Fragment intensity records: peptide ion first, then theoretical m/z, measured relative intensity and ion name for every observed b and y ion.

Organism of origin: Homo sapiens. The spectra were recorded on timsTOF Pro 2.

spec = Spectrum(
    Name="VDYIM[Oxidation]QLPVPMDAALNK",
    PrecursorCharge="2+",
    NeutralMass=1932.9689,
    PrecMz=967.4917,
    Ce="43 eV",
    ms2=[(859.434, 100, "y8+"), (1055.555, 91, "y10+"), (261.156, 68, "y2+"), (378.166, 57, "b3+"), (762.381, 52, "y7+"), (516.314, 51, "y5+"), (879.428, 45, "b7+"), (445.277, 34, "y4+"), (374.240, 30, "y3+"), (766.344, 30, "b6+"), (1168.639, 25, "y11+"), (491.250, 18, "b4+"), (1075.549, 11, "b9+"), (638.285, 9, "b5+"), (976.481, 9, "b8+")]
)

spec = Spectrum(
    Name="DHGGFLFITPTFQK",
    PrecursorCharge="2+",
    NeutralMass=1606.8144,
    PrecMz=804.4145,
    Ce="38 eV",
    ms2=[(253.093, 100, "b2+"), (834.472, 72, "y7+"), (627.289, 62, "b6+"), (620.340, 60, "y5+"), (721.388, 51, "y6+"), (514.204, 47, "b5+"), (887.441, 47, "b8+"), (774.357, 40, "b7+"), (1094.625, 32, "y9+"), (981.540, 31, "y8+"), (275.171, 28, "y2+"), (367.136, 16, "b4+"), (523.287, 13, "y4+"), (310.115, 11, "b3+"), (422.240, 11, "y3+"), (988.489, 11, "b9+")]
)

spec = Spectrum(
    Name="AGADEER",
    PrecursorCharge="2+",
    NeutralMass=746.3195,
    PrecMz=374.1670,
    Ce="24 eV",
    ms2=[(548.231, 100, "y4+"), (676.290, 80, "y6+"), (619.268, 52, "y5+"), (304.162, 33, "y2+"), (433.204, 10, "y3+")]
)

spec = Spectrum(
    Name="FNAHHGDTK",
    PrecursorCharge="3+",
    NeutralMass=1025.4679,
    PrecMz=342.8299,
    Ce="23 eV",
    ms2=[(557.268, 100, "y5+"), (248.160, 66, "y2+"), (440.207, 66, "y8++"), (420.209, 54, "y4+"), (694.327, 53, "y6+"), (363.187, 46, "y3+"), (383.186, 28, "y7++")]
)

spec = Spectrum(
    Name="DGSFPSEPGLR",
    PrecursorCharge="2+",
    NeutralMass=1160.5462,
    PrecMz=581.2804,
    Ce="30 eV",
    ms2=[(755.405, 100, "y7+"), (260.088, 38, "b3+"), (658.352, 23, "y6+"), (720.284, 17, "b7+"), (288.203, 17, "y2+"), (442.277, 17, "y4+"), (902.473, 9, "y8+"), (571.320, 5, "y5+")]
)

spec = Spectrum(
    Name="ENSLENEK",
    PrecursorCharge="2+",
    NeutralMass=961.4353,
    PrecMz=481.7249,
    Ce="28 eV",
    ms2=[(719.357, 100, "y6+"), (390.198, 95, "y3+"), (519.241, 80, "y4+"), (444.209, 49, "b4+"), (573.251, 46, "b5+"), (632.325, 38, "y5+"), (276.155, 26, "y2+"), (331.125, 23, "b3+"), (833.400, 11, "y7+")]
)

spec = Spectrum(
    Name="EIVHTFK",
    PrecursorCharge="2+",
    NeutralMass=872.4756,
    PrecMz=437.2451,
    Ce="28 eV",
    ms2=[(631.356, 100, "y5+"), (532.288, 98, "y4+"), (395.229, 79, "y3+"), (294.181, 58, "y2+"), (243.134, 39, "b2+"), (342.202, 35, "b3+"), (479.261, 31, "b4+"), (580.309, 17, "b5+"), (744.440, 15, "y6+"), (727.377, 13, "b6+")]
)

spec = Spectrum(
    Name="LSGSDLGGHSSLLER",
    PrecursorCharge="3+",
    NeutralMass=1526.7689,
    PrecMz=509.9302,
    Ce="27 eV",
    ms2=[(707.850, 100, "y14++"), (704.394, 98, "y6+"), (592.307, 88, "y11++"), (664.334, 78, "y13++"), (460.204, 66, "b5+"), (417.246, 62, "y3+"), (449.741, 59, "y8++"), (478.251, 57, "y9++"), (534.793, 55, "y10++"), (635.823, 54, "y12++"), (345.177, 52, "b4+"), (955.496, 42, "y9+"), (898.474, 36, "y8+"), (573.288, 27, "b6+"), (630.309, 26, "b7+"), (617.362, 23, "y5+"), (998.454, 23, "b11+"), (841.453, 12, "y7+")]
)